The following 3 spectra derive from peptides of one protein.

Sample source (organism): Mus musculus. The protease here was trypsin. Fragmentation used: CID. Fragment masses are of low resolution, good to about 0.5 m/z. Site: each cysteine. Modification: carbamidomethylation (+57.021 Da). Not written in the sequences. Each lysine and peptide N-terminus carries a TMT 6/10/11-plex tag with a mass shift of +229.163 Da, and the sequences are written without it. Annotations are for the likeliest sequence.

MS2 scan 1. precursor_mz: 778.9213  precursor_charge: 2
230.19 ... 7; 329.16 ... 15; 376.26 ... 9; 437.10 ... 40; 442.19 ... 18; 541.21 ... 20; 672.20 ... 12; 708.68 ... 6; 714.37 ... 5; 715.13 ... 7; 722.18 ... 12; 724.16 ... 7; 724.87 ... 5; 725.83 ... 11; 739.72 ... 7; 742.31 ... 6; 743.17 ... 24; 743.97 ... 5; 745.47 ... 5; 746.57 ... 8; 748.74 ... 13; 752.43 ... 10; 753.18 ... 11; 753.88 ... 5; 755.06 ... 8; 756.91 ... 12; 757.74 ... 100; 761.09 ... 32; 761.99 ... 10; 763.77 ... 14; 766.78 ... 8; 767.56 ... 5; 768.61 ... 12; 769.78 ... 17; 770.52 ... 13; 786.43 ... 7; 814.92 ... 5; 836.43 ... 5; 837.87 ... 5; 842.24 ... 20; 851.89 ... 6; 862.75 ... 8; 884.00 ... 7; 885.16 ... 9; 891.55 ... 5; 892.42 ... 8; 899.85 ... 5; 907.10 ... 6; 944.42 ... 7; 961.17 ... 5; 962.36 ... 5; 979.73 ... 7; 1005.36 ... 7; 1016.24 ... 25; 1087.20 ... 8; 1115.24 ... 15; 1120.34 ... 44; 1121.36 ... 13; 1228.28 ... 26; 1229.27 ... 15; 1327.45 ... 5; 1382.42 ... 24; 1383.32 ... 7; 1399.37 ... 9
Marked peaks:
437.10: y3
715.13: y5
885.16: y7
1016.24: y8
1115.24: y9
1228.28: y10
329.16: b1
442.19: b2
541.21: b3
672.20: b4
743.17: b5
842.24: b6
1005.36: b7
1120.34: b8
1382.42: b10
769.78: prec-H2O^2
770.52: prec-NH3^2
743.97: b5 M+1
1121.36: b8 M+1
1229.27: y10 M+1
1383.32: b10 M+1
Plausible peptides:
* VLVMAVYDFDR (confidence 99%)

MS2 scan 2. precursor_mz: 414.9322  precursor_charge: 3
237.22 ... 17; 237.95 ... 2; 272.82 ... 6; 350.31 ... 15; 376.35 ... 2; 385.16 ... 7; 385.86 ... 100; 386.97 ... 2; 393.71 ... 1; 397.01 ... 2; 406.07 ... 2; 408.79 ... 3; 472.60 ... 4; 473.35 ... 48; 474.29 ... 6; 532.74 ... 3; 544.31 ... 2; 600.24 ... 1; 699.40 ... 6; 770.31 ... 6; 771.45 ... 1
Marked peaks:
376.35: y1
473.35: y2
237.22: y2^2
272.82: y3^2
699.40: b4
350.31: b4^2
770.31: b5
385.86: b5^2
474.29: y2 M+1
Plausible peptides:
* ELQVAPK (confidence 99%)

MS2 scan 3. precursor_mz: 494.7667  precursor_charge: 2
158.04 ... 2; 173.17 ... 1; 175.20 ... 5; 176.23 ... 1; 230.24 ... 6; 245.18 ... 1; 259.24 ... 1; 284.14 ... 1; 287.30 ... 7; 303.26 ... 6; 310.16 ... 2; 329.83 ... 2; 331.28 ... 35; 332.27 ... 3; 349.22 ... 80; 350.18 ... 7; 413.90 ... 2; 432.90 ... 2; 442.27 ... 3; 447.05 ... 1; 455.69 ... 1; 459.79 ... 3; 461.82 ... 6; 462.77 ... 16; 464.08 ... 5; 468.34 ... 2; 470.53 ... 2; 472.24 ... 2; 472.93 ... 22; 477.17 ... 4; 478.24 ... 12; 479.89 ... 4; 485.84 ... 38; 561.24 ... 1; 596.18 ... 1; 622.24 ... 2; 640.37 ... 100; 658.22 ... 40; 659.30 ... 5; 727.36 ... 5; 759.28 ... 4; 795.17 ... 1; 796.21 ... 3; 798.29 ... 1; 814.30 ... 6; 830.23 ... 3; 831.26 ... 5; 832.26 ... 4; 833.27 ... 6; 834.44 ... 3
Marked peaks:
175.20: y1
349.22: y3
464.08: y4
658.22: y6
331.28: b1
640.37: b4
727.36: b5
814.30: b6
622.24: b4-H2O
303.26: a1
485.84: prec-H2O^2
350.18: y3 M+1
659.30: y6 M+1
Plausible peptides:
* TPPDSSR (confidence 99%)

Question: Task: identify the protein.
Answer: Synaptotagmin-5 (Syt5, Q9R0N5).

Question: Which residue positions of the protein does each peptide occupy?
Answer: TPPDSSR (15-21), VLVMAVYDFDR (190-200), ELQVAPK (228-234).

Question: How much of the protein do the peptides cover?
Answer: Covered: 25 of 386 residues = 6%.